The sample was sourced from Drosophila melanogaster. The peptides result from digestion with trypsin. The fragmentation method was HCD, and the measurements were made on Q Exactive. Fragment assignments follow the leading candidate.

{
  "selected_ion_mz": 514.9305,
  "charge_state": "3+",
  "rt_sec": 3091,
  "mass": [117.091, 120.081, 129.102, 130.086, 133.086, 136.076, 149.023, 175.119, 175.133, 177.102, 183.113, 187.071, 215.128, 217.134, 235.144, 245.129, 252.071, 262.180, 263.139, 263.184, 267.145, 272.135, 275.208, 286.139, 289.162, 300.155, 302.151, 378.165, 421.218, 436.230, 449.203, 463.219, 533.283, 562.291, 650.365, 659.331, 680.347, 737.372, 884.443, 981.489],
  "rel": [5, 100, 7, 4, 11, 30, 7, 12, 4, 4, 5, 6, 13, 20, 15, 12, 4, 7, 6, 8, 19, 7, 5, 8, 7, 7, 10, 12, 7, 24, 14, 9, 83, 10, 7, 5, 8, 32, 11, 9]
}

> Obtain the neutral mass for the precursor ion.
M = (m/z − 1.00728) × 3 = 1541.770 Da.

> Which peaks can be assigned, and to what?
175.119 -> y1 +R, 289.162 -> y2 +N, 436.230 -> y3 +F, 533.283 -> y4 +P, 267.145 -> y4++, 680.347 -> y5 +F, 737.372 -> y6 +G, 884.443 -> y7 +F, 981.489 -> y8 +P, 263.139 -> b2 +YV, 378.165 -> b3 +D, 449.203 -> b4 +A, 562.291 -> b5 +L, 272.135 -> y2-NH3, 245.129 -> b2-H2O, 235.144 -> a2, 187.071 -> int DA, 286.139 -> int VDA, 300.155 -> int DAL, 302.151 -> int PFG, 120.081 -> F immonium, 136.076 -> Y immonium

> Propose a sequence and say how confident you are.
YVDALPFGFPFNR (high)

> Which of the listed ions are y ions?
y1, y2, y3, y4, y5, y6, y7 and y8.

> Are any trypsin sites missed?
No missed cleavages.

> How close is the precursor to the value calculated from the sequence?
With a calculated m/z of 514.9295, the error comes to +1.9 ppm.